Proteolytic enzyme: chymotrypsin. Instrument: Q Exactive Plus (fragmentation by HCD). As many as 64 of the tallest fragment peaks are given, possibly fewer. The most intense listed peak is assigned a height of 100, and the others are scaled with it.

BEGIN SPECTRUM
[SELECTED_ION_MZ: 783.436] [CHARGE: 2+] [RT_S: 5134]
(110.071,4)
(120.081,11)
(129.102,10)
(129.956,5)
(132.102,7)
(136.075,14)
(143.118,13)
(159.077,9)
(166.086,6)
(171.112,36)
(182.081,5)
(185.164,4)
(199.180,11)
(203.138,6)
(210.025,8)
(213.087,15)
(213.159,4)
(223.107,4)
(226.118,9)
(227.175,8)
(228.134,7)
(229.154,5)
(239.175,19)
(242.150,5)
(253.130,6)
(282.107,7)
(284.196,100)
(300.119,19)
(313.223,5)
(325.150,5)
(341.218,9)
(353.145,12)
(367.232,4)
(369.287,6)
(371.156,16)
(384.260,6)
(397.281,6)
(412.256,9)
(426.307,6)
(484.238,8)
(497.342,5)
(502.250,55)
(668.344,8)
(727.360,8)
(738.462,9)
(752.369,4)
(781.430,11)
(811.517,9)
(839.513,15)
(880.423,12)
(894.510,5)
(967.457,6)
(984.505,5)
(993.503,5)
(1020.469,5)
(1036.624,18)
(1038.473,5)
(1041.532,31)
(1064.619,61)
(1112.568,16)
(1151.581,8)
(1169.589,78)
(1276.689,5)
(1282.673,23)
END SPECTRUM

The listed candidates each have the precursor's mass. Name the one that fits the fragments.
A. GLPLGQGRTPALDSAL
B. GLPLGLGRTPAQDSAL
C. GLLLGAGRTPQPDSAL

The answer is C. The number of matched b and y ions is 4 for A, 4 for B and 16 for C.

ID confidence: 0.99
Assigned peaks: 132.102 is y1; 143.118 is a2; 159.077 is int SA; 171.112 is b2; 199.180 is int LL-CO; 203.138 is y2; 213.087 is int PD; 226.118 is int PQ; 227.175 is int LL; 242.150 is int LGA; 282.107 is int PDS-H2O; 284.196 is b3; 300.119 is int PDS; 369.287 is a4; 371.156 is int PDSA; 397.281 is b4; 484.238 is y5-H2O; 502.250 is y5; 727.360 is y7; 738.462 is b8; 811.517 is a9; 839.513 is b9; 984.505 is y9; 1036.624 is a11; 1041.532 is y10; 1064.619 is b11; 1112.568 is y11; 1151.581 is y12-H2O; 1169.589 is y12; 1276.689 is b13; 1282.673 is y13